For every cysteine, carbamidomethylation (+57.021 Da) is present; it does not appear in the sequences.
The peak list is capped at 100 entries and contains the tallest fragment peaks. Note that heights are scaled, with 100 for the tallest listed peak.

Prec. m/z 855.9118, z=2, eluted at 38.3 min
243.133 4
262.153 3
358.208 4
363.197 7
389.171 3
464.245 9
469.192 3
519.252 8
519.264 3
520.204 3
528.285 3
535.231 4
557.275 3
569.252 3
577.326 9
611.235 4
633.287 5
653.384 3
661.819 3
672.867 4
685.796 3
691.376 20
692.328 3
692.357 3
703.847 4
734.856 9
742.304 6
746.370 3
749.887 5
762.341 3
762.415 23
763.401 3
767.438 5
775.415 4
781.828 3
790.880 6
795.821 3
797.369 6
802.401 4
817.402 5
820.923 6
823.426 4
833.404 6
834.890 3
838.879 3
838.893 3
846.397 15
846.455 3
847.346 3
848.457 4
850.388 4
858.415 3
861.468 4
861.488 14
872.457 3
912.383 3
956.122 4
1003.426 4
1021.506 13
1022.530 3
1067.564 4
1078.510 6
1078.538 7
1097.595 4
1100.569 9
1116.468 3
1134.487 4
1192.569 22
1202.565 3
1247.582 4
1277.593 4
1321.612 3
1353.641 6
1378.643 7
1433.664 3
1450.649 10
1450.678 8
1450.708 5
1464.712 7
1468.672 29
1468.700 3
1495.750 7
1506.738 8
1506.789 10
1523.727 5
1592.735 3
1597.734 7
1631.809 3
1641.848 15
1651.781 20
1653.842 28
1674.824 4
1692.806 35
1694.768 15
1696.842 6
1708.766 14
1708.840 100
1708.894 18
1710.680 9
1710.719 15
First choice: IEFENGCVANLTTSR
Conf.: 0.99
Modifications: only the fixed ones | Chemical formula: C71H115N21O26S | Precursor error: +2.8 ppm | Measured neutral mass: 1709.809 Da
Peak annotations: {"b2": 243.133, "y2": 262.153, "y3": 363.197, "y4": 464.245, "b4": 519.252, "int(EFEN)": 520.204, "y5": 577.326, "b5": 633.287, "y6": 691.376, "y13(2+)": 734.856, "y7": 762.415, "y8": 861.488, "b9-NH3": 1003.426, "y9": 1021.506, "y10": 1078.538, "b10-H2O": 1116.468, "b10": 1134.487, "y11": 1192.569, "b11": 1247.582, "y12": 1321.612, "y13-H2O": 1450.678, "y13": 1468.672, "y14": 1597.734}

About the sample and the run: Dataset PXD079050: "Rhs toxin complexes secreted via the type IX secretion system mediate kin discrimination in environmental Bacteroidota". organism=Chryseobacterium nematophagum. Conditions of this sample: material: culture supernatant (secreted proteins); genotype: wild type; time: overnight culture; extract: TCA precipitation. Proteins were subjected to digestion with trypsin. Instrument for these spectra: timsTOF HT.